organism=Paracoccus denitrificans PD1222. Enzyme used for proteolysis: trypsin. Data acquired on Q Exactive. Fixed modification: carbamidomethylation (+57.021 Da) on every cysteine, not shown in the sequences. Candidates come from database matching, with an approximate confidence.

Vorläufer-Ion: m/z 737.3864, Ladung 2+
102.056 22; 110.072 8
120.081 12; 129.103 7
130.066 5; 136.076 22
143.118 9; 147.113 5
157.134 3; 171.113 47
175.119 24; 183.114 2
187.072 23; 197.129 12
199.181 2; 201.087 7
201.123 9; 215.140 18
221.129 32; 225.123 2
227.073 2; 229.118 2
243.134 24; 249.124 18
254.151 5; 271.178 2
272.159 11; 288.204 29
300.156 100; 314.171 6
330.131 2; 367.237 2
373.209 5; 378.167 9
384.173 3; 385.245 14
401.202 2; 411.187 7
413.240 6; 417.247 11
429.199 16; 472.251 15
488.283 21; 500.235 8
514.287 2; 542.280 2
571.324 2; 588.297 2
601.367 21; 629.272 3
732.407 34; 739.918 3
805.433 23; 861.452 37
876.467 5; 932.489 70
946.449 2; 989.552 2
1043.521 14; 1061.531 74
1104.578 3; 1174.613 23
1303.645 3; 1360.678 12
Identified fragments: y1 +R at 175.119, y2 +I at 288.204, y3 +E at 417.247, y4 +A at 488.283, y5 +L at 601.367, y6 +M at 732.407, y7 +E at 861.452, y8 +A at 932.489, y9 +E at 1061.531, y10 +I at 1174.613, y12 +GE at 1360.678, b2 +LG at 171.113, b3 +E at 300.156, b4 +I at 413.240, b5 +E at 542.280, y2-NH3 at 271.178, y9-H2O at 1043.521, a2 at 143.118, a3 at 272.159, a4 at 385.245, a5 at 514.287, int. GE at 187.072, int. EA at 201.087, int. EI-CO at 215.140, int. EI-H2O at 225.123, int. EI at 243.134, int. IEA at 314.171, int. EAE at 330.131, int. GEIE at 429.199, E immonium at 102.056
Peptide: LGEIEAEMLAEIR (high)
PTMs: none
Monoisotopic mass: 1472.7545 Da
Error: +2.6 ppm
Bonds covered: 12 of 12
Source protein: Co-chaperone DjlA N-terminal domain-containing protein (Pden_1320, A1B1N1)
Observed mass: 1472.758 Da